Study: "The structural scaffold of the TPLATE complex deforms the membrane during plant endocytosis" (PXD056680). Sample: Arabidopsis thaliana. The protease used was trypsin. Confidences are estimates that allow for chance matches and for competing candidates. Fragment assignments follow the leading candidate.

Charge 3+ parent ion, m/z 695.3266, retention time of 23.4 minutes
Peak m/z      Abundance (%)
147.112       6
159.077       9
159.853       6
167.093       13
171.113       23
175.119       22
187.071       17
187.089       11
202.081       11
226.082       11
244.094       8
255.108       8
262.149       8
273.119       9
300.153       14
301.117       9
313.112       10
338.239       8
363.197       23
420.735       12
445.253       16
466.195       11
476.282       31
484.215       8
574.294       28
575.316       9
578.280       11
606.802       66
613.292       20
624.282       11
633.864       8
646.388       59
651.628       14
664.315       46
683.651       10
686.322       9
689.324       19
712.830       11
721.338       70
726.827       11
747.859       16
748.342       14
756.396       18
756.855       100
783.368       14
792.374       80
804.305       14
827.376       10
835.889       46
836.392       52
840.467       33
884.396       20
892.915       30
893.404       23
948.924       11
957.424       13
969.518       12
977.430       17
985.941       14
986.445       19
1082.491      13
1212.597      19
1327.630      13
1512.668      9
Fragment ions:
175.119: y1 +R
262.149: y2 +S
363.197: y3 +T
476.282: y4 +I
646.388: y6 +GI
840.467: y7 +H(cam)
420.735: y7^2
969.518: y8 +E
1212.597: y11 +GGE
606.802: y11^2
1327.630: y12 +D
664.315: y12^2
721.338: y13^2 +N
756.855: y14^2 +A
792.374: y15^2 +A
835.889: y16^2 +S
892.915: y17^2 +N
957.424: y18^2 +E
985.941: y19^2 +G
171.113: b2 +LG
300.153: b3 +E
748.342: y14-NH3^2
783.368: y15-H2O^2
827.376: y16-NH3^2
884.396: y17-NH3^2
948.924: y18-NH3^2
977.430: y19-NH3^2
689.324: precursor-H2O^3
159.077: internal SA
187.071: internal GE
202.081: internal NS
226.082: internal EN-H2O
244.094: internal EN
255.108: internal NSA-H2O
273.119: internal NSA
301.117: internal GEN
836.392: y16^2 13C
986.445: y19^2 13C
Candidate: LGENSAANDGGEEH(cam)GIITSR
Reliability: more likely than not
Precursor neutral mass: 2082.958 Da